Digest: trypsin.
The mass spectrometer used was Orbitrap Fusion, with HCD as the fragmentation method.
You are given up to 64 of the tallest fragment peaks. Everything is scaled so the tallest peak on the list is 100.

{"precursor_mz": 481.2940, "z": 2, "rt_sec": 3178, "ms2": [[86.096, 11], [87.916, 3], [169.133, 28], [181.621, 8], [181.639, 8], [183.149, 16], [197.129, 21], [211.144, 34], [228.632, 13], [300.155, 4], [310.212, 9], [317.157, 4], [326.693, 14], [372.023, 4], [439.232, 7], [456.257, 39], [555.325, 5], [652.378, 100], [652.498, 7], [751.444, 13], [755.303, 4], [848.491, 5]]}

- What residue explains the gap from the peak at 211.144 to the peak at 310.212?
  Gap of 99.068 observed, consistent with residue mass 99.068 for valine (V).

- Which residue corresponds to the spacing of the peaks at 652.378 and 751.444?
  The step is 99.066; valine (V) has residue mass 99.068 and matches it.

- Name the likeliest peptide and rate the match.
  - IPVPVPPSR (confidence 99%)

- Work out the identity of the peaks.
  m/z 86.096: imm L/I
m/z 169.133: int(PV-CO)
m/z 183.149: a2+
m/z 197.129: int(PV)
m/z 211.144: b2+
m/z 228.632: y4++
m/z 310.212: b3+
m/z 326.693: y6++
m/z 439.232: y4-NH3+
m/z 456.257: y4+
m/z 555.325: y5+
m/z 652.378: y6+
m/z 751.444: y7+
m/z 848.491: y8+

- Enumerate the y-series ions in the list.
  y4, y5, y6, y7 and y8.

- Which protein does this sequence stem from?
  Glutamate decarboxylase (AT9943_LOCUS11328, A0A7G2ER20), residues 371 to 379 (shared; other genes: 3).

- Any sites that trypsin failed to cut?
  Count: 0.